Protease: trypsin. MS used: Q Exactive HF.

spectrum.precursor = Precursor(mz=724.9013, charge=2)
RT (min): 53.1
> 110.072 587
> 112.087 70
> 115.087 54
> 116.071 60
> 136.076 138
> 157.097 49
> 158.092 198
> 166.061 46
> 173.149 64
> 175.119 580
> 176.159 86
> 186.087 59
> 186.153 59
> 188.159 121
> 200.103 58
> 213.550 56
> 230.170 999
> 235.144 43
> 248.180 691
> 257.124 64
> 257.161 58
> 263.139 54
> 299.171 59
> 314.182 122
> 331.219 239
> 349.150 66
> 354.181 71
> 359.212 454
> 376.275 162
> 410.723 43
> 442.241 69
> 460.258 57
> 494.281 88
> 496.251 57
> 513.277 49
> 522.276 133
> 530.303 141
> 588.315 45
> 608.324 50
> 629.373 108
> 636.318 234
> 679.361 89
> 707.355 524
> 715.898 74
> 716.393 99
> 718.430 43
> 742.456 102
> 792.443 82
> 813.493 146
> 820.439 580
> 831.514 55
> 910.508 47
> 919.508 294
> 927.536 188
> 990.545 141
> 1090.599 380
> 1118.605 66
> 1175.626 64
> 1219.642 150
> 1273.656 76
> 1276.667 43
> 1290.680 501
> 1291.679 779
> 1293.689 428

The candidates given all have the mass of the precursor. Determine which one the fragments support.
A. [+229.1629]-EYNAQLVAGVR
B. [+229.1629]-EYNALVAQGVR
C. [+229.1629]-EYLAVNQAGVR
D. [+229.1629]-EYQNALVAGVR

It is B, [+229.1629]-EYNALVAQGVR. b and y ions matched to peaks: 11 for A, 16 for B, 9 for C and 7 for D.

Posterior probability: 99%
Ion assignments: 112.087 (Imm-R-NH3); 136.076 (Imm-Y); 157.097 (internal GV); 158.092 (y1-NH3); 175.119 (y1); 186.087 (internal NA); 200.103 (internal AQ); 230.170 (cleaved tag); 257.124 (internal AQG); 257.161 (y2-NH3); 299.171 (internal NAL); 314.182 (y3-NH3); 331.219 (a1); 349.150 (internal YNA); 359.212 (b1); 442.241 (y4-NH3); 494.281 (a2); 513.277 (y5-NH3); 522.276 (b2); 530.303 (y5); 608.324 (a3); 629.373 (y6); 636.318 (b3); 679.361 (a4); 707.355 (b4); 715.898 (p-H2O 2+); 716.393 (p-NH3 2+); 742.456 (y7); 792.443 (a5); 813.493 (y8); 820.439 (b5); 910.508 (y9-NH3); 919.508 (b6); 927.536 (y9); 990.545 (b7); 1090.599 (y10); 1118.605 (b8); 1175.626 (b9)